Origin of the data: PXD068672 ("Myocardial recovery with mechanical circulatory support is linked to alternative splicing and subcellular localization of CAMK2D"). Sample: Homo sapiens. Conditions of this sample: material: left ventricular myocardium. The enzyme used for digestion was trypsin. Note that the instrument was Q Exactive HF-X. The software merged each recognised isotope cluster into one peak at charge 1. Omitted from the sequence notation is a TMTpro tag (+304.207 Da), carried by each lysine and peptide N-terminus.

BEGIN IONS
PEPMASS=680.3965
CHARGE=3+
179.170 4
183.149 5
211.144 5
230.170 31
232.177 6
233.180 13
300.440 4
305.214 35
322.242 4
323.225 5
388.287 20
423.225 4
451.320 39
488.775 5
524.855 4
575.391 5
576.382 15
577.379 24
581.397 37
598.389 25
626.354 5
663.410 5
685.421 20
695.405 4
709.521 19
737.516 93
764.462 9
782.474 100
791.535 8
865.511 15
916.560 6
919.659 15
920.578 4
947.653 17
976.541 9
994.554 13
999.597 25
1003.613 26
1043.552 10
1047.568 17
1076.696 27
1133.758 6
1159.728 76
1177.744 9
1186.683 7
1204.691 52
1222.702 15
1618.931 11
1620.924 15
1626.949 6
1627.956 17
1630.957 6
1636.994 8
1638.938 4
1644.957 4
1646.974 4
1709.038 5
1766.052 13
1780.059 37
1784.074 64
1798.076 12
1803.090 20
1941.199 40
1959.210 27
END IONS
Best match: KPLET[Phospho]PSFK, probability 0.99
Modifications: phosphorylation on T5 | Elemental formula: C73[13C]21H155N14[15N]6O26P | Error: -0.4 ppm | Explained intensity: 47% | Bond coverage: 7 of 8 | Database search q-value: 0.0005 | Protein match: Xin actin-binding repeat-containing protein 1 (XIRP1, Q702N8) | Protein positions: 1681-1689 | Neutral mass: 2038.168 Da | Stretches of unproven order: P2-L3
Fragment assignments: 451.320 is y1; 598.389 is y2; 685.421 is y3; 782.474 is y4; 737.516 is b1; 947.653 is b3; 1076.696 is b4; 764.462 is y4-H2O; 865.511 is y5-H3PO4; 994.554 is y6-H3PO4; 1204.691 is y8-H3PO4; 1159.728 is b5-H3PO4; 709.521 is a1; 919.659 is a3; 183.149 is int(PL-CO); 211.144 is int(PL); 305.214 is cleaved tag